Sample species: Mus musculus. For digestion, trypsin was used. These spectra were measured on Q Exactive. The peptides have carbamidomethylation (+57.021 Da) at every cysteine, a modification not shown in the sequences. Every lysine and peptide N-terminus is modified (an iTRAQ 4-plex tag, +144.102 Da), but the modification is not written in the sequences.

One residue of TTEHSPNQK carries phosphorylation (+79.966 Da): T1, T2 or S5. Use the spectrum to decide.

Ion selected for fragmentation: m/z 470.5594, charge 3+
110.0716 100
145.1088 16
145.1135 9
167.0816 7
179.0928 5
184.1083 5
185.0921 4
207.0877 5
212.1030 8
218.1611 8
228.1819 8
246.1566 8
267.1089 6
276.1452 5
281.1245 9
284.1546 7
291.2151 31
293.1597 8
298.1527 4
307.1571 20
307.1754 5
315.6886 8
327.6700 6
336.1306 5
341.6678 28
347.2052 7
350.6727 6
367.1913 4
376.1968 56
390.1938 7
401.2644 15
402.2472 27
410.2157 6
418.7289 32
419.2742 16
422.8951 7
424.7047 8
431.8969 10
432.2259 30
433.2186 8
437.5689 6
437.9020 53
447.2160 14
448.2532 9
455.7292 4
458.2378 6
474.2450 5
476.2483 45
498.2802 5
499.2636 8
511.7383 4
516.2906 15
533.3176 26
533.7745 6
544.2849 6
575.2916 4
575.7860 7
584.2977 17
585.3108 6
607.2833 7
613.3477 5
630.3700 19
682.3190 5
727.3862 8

S5 is the site: TTEHS(ph)PNQK. Take b4(2+) at 307.1571, b2 at 347.2052 and b3 at 476.2483: this evidence fits S5 and not T2. b1 at 246.1566, b4(2+) at 307.1571 and b3 at 476.2483: consistent with S5, not with T1.

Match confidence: 0.99
Annotation: 110.07 is imm(H), 145.11 is intact tag, 184.11 is int PN-CO, 212.10 is int PN, 218.16 is a1, 246.16 is b1, 267.11 is int EH, 291.22 is y1, 298.15 is b4-H2O(2+), 307.16 is b4(2+), 307.18 is y4-NH3(2+), 315.69 is y4(2+), 341.67 is b5-H3PO4(2+), 347.21 is b2, 390.19 is b6-H3PO4(2+), 401.26 is y2-H2O, 402.25 is y2-NH3, 418.73 is y6-H3PO4(2+), 419.27 is y2, 437.90 is precursor-H3PO4(3+), 447.22 is b7-H3PO4(2+), 448.25 is a3, 458.24 is b3-H2O, 476.25 is b3, 516.29 is y3-NH3, 533.32 is y3, 533.77 is y8-H3PO4(2+), 613.35 is y4-NH3, 630.37 is y4